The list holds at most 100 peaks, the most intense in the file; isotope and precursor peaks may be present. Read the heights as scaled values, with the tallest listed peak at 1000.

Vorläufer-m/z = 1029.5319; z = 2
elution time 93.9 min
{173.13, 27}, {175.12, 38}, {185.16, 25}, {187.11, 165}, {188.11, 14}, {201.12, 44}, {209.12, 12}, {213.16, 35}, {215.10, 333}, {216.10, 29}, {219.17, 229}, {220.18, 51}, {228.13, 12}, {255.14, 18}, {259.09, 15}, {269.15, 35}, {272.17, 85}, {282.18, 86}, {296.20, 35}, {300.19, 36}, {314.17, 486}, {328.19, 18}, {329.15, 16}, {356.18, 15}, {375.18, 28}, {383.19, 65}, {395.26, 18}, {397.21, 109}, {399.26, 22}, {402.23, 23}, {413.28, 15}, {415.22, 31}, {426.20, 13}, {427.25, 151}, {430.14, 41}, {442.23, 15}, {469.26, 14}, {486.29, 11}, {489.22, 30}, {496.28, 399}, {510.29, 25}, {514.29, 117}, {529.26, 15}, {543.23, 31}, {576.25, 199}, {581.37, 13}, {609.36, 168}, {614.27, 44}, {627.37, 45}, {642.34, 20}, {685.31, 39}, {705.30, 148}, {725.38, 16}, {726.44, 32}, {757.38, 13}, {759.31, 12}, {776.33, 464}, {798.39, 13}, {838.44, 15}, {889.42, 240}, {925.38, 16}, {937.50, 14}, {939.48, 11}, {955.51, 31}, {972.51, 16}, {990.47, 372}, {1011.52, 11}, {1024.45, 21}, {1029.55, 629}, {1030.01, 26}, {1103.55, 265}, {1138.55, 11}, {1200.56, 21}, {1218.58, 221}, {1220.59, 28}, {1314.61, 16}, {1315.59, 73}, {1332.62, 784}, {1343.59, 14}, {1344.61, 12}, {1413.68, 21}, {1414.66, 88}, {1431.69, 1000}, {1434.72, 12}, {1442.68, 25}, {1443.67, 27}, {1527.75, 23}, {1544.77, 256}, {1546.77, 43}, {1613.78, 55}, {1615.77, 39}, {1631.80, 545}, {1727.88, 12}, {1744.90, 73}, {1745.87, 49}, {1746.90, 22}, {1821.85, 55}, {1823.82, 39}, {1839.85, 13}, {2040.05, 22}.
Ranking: {"DVVLSIVNDLTIAESNCPR": "99%"}
PTMs: none
Chemical formula: C87H148N24O31S
Calculated mass: 2057.0463 Da
Protein: Collagen alpha-3(VI) chain (COL6A3, P12111)
Position in protein: 2423-2441
Assignments:
173.13	internal LS-CO
175.12	y1
185.16	internal VL-CO
187.11	a2
188.11	a2 M+1
201.12	internal LS
213.16	internal VL
215.10	b2
216.10	b2 M+1
255.14	y2-NH3
272.17	y2
282.18	internal VLS-H2O
300.19	internal VLS
314.17	b3
329.15	internal VND
375.18	y3
399.26	a4
413.28	internal VLSI
427.25	b4
442.23	internal IVND
486.29	a5
489.22	y4
496.28	b5-H2O
514.29	b5
576.25	y5
609.36	b6-H2O
627.37	b6
705.30	y6
726.44	b7
759.31	y7-NH3
776.33	y7
889.42	y8
937.50	b9-H2O
955.51	b9
990.47	y9
1103.55	y10
1200.56	y11-H2O
1218.58	y11
1314.61	y12-H2O
1315.59	y12-NH3
1332.62	y12
1413.68	y13-H2O
1414.66	y13-NH3
1431.69	y13
1527.75	y14-NH3
1544.77	y14
1613.78	y15-H2O
1631.80	y15
1727.88	y16-NH3
1744.90	y16

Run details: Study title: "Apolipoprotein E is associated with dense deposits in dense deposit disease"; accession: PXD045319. Derived from Homo sapiens. FFPE kidney sections; glomeruli laser-microdissected, heat-extracted in Tris/zwittergent, reduced (TCEP), alkylated, trypsin/LysC digested; nanoLC C18 80-min gradient, DDA on Orbitrap Exploris 480 or Q Exactive HF. Sample details: material: laser-microdissected glomeruli (FFPE kidney biopsy); clinical group: dense deposit disease. Digestion of the proteins employed trypsin.